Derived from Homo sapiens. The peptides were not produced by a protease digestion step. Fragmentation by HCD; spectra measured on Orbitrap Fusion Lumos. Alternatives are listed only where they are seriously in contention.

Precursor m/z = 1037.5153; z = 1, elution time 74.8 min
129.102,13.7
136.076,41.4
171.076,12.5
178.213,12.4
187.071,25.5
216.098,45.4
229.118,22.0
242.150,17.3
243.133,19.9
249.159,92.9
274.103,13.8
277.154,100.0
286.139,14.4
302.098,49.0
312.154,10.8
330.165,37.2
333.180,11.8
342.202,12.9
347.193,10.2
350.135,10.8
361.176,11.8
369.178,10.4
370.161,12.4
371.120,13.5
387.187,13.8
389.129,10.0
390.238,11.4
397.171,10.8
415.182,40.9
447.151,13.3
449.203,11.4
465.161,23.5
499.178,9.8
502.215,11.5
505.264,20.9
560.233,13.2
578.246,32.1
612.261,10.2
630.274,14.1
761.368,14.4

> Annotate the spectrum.
347.193 [y3+ +SQL], 761.368 [y7+], 277.154 [b2+ +YL], 390.238 [b3+ +L], 505.264 [b4+ +D], 242.150 [y2-H2O+], 630.274 [y6-H2O+], 249.159 [a2+], 274.103 [internal GES], 286.139 [internal LDG], 302.098 [internal DGE], 342.202 [internal LLD], 389.129 [internal DGES], 415.182 [internal LDGE], 136.076 [imm(Y)]

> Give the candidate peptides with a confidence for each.
YLLDGESQL
Certainty: 99%

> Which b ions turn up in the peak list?
b2, b3 and b4.

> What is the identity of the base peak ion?
The ion b2+ gives the peak at m/z 277.154; it corresponds to the first 2 residues (YL), charge 1+.